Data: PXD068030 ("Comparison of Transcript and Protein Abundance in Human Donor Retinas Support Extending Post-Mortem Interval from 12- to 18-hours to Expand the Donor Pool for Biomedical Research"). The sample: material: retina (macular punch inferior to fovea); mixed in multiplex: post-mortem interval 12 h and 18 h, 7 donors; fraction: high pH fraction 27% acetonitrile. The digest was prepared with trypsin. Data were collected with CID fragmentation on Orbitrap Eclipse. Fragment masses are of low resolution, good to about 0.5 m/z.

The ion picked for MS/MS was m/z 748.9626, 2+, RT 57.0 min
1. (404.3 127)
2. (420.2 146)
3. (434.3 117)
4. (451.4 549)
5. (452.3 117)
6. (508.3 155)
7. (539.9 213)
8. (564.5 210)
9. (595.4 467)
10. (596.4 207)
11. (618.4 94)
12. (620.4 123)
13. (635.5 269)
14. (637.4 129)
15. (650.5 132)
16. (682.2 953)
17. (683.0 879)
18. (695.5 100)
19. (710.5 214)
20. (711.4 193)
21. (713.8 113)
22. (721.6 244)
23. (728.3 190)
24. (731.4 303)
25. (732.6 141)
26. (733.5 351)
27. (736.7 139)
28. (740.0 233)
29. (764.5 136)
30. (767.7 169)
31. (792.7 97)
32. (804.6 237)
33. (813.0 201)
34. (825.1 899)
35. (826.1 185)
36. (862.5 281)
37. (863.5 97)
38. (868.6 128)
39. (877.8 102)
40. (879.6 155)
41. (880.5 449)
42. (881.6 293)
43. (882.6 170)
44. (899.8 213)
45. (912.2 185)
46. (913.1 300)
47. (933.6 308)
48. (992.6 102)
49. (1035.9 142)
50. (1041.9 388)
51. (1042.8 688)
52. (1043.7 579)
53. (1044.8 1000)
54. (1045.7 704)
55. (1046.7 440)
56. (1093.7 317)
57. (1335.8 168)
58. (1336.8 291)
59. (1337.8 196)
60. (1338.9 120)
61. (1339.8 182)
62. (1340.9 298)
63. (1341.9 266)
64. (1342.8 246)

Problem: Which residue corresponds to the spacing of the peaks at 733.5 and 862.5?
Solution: For a gap of 129.0, the match is glutamate (E), with residue mass 129.0.

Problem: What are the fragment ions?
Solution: b1 404.3 | y1 451.4 | y1 isotope 452.3 | y2 564.5 | b3 618.4 | y3 635.5 | b4 733.5 | precursor-H2O 2+ 740.0 | y4 764.5 | b5 862.5 | b5 isotope 863.5 | y5 879.6 | b6 933.6 | y6 992.6 | y7 1093.7

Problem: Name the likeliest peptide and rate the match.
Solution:
#1 (tmtpro)-VTLDEAIK(tmtpro) (prob. 0.99)